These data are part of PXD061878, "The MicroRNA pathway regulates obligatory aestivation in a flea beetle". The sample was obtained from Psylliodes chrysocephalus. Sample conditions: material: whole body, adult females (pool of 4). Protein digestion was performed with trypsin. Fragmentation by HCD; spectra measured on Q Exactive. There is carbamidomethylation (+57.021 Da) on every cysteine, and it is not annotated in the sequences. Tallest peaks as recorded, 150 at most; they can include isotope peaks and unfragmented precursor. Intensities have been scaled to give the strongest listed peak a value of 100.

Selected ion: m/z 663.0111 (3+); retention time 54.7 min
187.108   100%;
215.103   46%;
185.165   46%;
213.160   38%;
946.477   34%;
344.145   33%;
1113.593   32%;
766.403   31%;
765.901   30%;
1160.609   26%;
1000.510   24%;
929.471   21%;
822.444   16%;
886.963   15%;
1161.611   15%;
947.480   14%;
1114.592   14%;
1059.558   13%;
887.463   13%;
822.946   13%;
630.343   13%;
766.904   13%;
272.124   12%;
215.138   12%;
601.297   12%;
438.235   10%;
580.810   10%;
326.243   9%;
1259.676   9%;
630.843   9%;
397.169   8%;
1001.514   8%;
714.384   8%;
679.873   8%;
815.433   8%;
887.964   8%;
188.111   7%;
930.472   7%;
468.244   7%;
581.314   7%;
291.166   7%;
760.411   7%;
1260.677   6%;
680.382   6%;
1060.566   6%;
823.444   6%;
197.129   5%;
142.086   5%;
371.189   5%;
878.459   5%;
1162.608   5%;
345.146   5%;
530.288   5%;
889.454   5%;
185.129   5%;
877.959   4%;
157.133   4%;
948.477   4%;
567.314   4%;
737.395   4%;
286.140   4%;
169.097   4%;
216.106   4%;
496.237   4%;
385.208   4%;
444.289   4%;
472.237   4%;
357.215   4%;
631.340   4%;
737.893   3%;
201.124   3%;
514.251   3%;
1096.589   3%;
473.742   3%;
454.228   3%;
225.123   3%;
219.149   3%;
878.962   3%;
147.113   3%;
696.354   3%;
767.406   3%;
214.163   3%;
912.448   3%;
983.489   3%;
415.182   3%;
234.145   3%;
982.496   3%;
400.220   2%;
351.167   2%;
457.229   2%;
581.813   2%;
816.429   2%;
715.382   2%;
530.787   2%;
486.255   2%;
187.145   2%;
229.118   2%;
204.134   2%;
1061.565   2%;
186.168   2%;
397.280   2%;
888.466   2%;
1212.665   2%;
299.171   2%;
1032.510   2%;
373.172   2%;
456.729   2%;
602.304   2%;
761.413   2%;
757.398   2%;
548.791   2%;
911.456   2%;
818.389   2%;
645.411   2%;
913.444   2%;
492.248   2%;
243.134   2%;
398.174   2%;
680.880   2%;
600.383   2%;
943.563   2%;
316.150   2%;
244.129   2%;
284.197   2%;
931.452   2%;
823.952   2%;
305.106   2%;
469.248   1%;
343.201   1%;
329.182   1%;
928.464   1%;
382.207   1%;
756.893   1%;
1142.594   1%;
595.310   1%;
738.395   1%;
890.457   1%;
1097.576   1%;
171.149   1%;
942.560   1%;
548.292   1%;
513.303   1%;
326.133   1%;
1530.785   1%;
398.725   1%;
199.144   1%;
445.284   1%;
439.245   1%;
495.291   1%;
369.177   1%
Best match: DVEIGDVVTIGECRPLSK [0.99]
Modifications: only the fixed ones
Formula: C84H143N23O30S
Precursor error: +1.1 ppm
Intensity explained: 63%
Source protein: Small ribosomal subunit protein uS17 (PSYICH_LOCUS15155, A0A9P0DEX2)
Location: 116-133
Organism: Psylliodes chrysocephalus
Observed mass: 1986.011 Da
Residues whose order the peaks leave open: D1-V2, R14-L16
Peak assignments:
147.113 → y1
234.145 → y2
600.383 → y5
760.411 → y6
889.454 → y7
946.477 → y8
473.742 → y8(2+)
1059.558 → y9
530.288 → y9(2+)
1160.609 → y10
580.810 → y10(2+)
1259.676 → y11
630.343 → y11(2+)
679.873 → y12(2+)
737.395 → y13(2+)
1530.785 → y14
765.901 → y14(2+)
822.444 → y15(2+)
886.963 → y16(2+)
215.103 → b2
344.145 → b3
457.229 → b4
514.251 → b5
928.464 → b9
1142.594 → y10-H2O
756.893 → y14-H2O(2+)
877.959 → y16-H2O(2+)
326.133 → b3-H2O
496.237 → b5-H2O
912.448 → b17-NH3(2+)
187.108 → a2
316.150 → a3
486.255 → a5
171.149 → int VV-CO
187.145 → int TI-CO
197.129 → int TI-H2O
199.144 → int VV
201.124 → int VT
215.138 → int TI
225.123 → int EI-H2O
229.118 → int VE
243.134 → int EI
272.124 → int GDV
286.140 → int IGD
385.208 → int IGDV
415.182 → int EIGD
188.111 → a2 13C
216.106 → b2 13C
345.146 → b3 13C
530.787 → y9(2+) 13C
581.314 → y10(2+) 13C
581.813 → y10(2+) 13C2
630.843 → y11(2+) 13C
631.340 → y11(2+) 13C2
737.893 → y13(2+) 13C
738.395 → y13(2+) 13C2
757.398 → y14-H2O(2+) 13C
761.413 → y6 13C
766.403 → y14(2+) 13C
766.904 → y14(2+) 13C2
767.406 → y14(2+) 13C3
822.946 → y15(2+) 13C
823.444 → y15(2+) 13C2
823.952 → y15(2+) 13C3
878.459 → y16-H2O(2+) 13C
878.962 → y16-H2O(2+) 13C2
887.463 → y16(2+) 13C
887.964 → y16(2+) 13C2
888.466 → y16(2+) 13C3
890.457 → y7 13C
947.480 → y8 13C
948.477 → y8 13C2
1060.566 → y9 13C
1061.565 → y9 13C2
1161.611 → y10 13C
1162.608 → y10 13C2
1260.677 → y11 13C
Probably mixed in: LVLANTLYFSGK [z=2] - y2 204.134, b2 213.160, y3 291.166, b3 326.243, b4 397.280, y4 438.235, y5 601.297, y6 714.384, y7 815.433, y8 929.471, y9 1000.510, y10 1113.593, y11 1212.665